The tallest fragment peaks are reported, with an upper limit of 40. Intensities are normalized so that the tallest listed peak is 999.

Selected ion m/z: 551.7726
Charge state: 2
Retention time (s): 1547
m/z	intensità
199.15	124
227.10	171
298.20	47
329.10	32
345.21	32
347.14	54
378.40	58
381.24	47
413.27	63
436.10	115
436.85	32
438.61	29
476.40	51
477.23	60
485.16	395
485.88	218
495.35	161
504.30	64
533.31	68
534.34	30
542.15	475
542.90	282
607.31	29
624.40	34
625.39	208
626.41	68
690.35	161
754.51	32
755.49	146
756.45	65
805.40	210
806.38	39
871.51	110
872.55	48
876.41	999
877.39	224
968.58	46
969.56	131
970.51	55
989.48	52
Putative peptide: ILADGEEAER, probability 99%
Mods: none
Formula: C45H75N13O19
Mass error: +0.4 ppm
Bond coverage: 5 of 9
Measured neutral mass: 1101.531 Da
Peptide ends: one end was not made by the enzyme
Order not shown by the fragments: G5-E6, E7-R10
Peaks accounted for:
  199.15 a2
  227.10 b2
  298.20 b3
  413.27 b4
  495.35 y9++
  504.30 y4
  690.35 y6
  805.40 y7
  806.38 y7 isotope
  876.41 y8
  877.39 y8 isotope
  989.48 y9

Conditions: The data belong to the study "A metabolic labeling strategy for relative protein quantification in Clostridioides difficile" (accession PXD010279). Organism: Clostridioides difficile 630. Sample details: strain: 630Δerm; material: cells; extract: cytosolic protein fraction; medium: brain heart infusion (BHI) complex medium; time: late exponential phase; internal standard: 15N-labelled cells grown on 15N-CDCM. Digestion: trypsin. Instrument used: LTQ Orbitrap Velos. Fragmentation used: CID. Fragments were measured at unit resolution, so match them within 0.5 m/z.